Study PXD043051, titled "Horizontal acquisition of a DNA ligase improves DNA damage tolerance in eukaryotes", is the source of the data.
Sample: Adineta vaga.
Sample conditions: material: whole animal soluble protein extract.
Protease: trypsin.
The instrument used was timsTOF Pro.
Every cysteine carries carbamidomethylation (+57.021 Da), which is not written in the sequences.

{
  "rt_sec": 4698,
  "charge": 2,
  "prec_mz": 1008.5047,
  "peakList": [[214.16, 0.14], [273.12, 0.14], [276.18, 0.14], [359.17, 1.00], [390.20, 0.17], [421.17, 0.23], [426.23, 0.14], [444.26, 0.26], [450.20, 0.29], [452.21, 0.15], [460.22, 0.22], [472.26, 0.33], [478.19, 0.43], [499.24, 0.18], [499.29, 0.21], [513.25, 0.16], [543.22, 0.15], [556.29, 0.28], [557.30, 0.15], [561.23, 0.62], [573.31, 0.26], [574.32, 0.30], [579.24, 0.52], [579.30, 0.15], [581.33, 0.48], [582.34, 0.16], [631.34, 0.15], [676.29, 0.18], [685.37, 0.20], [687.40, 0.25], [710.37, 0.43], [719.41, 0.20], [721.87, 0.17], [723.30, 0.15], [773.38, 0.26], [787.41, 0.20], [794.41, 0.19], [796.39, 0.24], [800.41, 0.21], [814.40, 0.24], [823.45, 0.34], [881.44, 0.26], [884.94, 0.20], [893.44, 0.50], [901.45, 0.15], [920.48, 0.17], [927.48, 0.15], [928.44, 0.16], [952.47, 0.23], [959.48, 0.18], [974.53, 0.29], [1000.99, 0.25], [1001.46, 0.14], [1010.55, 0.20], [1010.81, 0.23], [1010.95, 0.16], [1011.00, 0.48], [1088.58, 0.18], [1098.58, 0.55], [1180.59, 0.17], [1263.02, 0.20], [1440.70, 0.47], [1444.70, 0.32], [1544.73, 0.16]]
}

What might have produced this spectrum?
VMQITGCQFQLESSIFK
How sure: confident
Other candidates: -

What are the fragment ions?
581.33 -> y5, 710.37 -> y6, 823.45 -> y7, 1098.58 -> y9, 1544.73 -> y13, 893.44 -> y15^2, 359.17 -> b3, 472.26 -> b4, 573.31 -> b5

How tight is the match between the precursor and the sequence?
Expected m/z 1008.5001; deviation +4.6 ppm.

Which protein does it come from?
Dynein heavy chain (XAT740_LOCUS2662, A0A813SD90, Adineta ricciae), residues 1589 to 1605; it is shared, with other genes numbering 2.